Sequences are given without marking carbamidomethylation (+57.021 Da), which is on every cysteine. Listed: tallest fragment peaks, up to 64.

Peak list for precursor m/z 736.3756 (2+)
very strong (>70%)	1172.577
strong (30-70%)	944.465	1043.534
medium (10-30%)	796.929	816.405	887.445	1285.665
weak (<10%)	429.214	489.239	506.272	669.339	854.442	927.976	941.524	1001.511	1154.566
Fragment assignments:
m/z 429.214: b3
m/z 506.272: y4
m/z 669.339: y5
m/z 816.405: y6
m/z 887.445: y7
m/z 944.465: y8
m/z 1043.534: y9
m/z 1154.566: y10-H2O
m/z 1172.577: y10
m/z 1285.665: y11
Best match: WIEVGAFYPFSR
ID confidence: 0.99
Chemical formula: C73H98N16O17; Mass error: +4.8 ppm; Matched intensity: 84%; Backbone bonds with an ion: 8 of 11; Neutral mass: 1470.737 Da

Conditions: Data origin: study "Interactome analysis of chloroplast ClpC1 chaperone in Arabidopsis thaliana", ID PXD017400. Sample organism: Arabidopsis thaliana. Sample conditions: material: rosette leaf, StrepTactin affinity eluate. The protease used was trypsin. Instrument of acquisition: Q Exactive.